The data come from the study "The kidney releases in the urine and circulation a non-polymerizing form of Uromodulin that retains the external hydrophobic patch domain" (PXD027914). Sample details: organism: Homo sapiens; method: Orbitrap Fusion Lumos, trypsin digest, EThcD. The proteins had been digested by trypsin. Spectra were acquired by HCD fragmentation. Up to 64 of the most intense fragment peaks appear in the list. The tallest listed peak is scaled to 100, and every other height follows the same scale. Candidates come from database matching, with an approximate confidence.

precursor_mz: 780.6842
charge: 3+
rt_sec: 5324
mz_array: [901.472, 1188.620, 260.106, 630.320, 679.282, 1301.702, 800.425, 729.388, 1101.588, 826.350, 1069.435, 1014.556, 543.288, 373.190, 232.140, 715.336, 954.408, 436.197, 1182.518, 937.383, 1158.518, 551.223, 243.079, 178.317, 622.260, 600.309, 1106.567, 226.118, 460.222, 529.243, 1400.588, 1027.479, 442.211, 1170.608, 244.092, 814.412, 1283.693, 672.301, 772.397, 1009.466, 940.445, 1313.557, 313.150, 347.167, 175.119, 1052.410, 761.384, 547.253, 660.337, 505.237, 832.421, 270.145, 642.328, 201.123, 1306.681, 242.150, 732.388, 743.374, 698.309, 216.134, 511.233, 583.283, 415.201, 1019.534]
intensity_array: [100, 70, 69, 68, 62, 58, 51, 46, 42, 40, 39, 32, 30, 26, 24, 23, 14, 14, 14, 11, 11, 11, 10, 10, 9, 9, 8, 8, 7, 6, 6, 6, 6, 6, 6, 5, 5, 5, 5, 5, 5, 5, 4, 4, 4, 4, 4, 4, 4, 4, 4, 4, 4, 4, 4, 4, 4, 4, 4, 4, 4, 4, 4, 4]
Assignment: SKNNGVDPQSMIDQFGADTC(cam)R
Chance of being right: 99%
Modifications: carbamidomethylation on C20
Precursor error: +1.6 ppm
Marked peaks:
175.12	y_1
216.13	b_2
244.09	int. GAD
313.15	b_3-17
436.20	y_3
505.24	b_10-18^2+
551.22	y_4
583.28	b_6-17
600.31	b_6
622.26	y_5
672.30	int. PQSMID
679.28	y_6
698.31	b_7-17
715.34	b_7
826.35	y_7
937.38	y_8-17
940.45	b_9
954.41	y_8
1009.47	b_10-18
1027.48	b_10
1052.41	y_9-17
1069.44	y_9
1158.52	b_11
1182.52	y_10
1313.56	y_11
1400.59	y_12
Probably co-isolated: MQLSSLTAVSPVDGR [z=2] - y_2 232.14, b_2 260.11, y_3 347.17, b_3 373.19, b_4 460.22, y_5 543.29, b_5 547.25, y_6 630.32, b_6 660.34, y_7 729.39, b_7 761.38, y_8 800.43, b_8 832.42, y_9 901.47, y_10 1014.56, y_11 1101.59, y_12 1188.62, y_13 1301.70